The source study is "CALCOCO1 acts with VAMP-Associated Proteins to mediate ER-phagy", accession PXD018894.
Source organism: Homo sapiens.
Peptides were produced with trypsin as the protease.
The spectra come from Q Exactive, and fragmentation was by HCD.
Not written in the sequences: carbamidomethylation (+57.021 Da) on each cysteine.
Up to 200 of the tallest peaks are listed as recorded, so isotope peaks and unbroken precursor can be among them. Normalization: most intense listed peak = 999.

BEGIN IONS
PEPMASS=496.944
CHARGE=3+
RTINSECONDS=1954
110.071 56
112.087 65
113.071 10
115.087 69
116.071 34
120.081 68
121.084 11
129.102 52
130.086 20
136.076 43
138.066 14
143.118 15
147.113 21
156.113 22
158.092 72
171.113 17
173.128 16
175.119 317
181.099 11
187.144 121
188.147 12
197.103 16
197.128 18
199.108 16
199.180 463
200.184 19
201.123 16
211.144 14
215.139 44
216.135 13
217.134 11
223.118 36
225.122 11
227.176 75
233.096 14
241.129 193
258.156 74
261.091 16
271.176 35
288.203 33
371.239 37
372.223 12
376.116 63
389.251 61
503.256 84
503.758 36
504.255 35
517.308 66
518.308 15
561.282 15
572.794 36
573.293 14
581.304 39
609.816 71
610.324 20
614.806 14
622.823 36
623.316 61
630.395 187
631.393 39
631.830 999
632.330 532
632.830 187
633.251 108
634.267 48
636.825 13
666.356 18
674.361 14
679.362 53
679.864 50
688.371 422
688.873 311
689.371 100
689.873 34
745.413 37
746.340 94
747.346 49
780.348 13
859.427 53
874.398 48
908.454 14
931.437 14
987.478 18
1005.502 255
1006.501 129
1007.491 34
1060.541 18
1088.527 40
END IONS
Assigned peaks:
* 175.119 = y1
* 288.203 = y2
* 389.251 = y3
* 517.308 = y4
* 630.395 = y5
* 745.413 = y6
* 908.454 = y7
* 1005.502 = y8
* 503.256 = y8++
* 581.304 = y9++
* 631.830 = y10++
* 688.371 = y11++
* 227.176 = b2
* 859.427 = b7
* 158.092 = y1-NH3
* 271.176 = y2-NH3
* 371.239 = y3-H2O
* 372.223 = y3-NH3
* 572.794 = y9-NH3++
* 622.823 = y10-H2O++
* 623.316 = y10-NH3++
* 679.362 = y11-H2O++
* 199.180 = a2
* 187.144 = internal IT-CO
* 197.128 = internal IT-H2O
* 215.139 = internal IT
* 233.096 = internal PM(+31.99)-CO
* 258.156 = internal TR
* 261.091 = internal PM(+31.99)
* 376.116 = internal PM(+31.99)D
* 112.087 = imm. R-NH3
* 188.147 = internal IT-CO isotope
* 200.184 = a2 isotope
* 503.758 = y8++ isotope
* 504.255 = y8++ 2nd isotope
* 518.308 = y4 isotope
* 573.293 = y9-NH3++ isotope
* 631.393 = y5 isotope
* 632.330 = y10++ isotope
* 632.830 = y10++ 2nd isotope
* 679.864 = y11-H2O++ isotope
* 688.873 = y11++ isotope
* 689.371 = y11++ 2nd isotope
* 689.873 = y11++ 3rd isotope
* 1006.501 = y8 isotope
Call: IITRPM(+31.99)DLQTLR [0.90]
Mods: dioxidation on M6
Calculated mass: 1487.8130 Da
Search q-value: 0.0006
Precursor neutral mass: 1487.810 Da